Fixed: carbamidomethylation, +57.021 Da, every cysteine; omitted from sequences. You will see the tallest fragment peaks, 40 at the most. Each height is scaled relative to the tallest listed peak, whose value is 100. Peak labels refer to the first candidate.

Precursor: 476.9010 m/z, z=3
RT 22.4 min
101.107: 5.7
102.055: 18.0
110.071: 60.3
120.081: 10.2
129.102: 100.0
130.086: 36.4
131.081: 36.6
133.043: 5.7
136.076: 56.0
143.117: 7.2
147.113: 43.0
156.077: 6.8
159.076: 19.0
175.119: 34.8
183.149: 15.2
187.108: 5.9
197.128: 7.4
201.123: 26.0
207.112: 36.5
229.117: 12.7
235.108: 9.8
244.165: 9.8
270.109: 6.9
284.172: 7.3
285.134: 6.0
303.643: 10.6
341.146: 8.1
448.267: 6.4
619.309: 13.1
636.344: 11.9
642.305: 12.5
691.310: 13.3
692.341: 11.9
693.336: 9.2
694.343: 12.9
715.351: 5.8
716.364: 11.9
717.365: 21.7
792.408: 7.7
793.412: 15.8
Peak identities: 147.11 y1 +K, 284.17 y2 +H, 129.10 y1-H2O, 130.09 y1-NH3, 101.11 a1, 102.06 imm E, 110.07 imm H, 120.08 imm F
Interpretation: KVDLEEHM[+15.9949]FHK (prob. 0.60)

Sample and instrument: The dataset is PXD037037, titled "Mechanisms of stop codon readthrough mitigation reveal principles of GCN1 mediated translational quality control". Species listed for the study: Caenorhabditis elegans and Homo sapiens. Peptides were generated by digestion with trypsin. MS instrument: Q Exactive HF | fragmentation: HCD.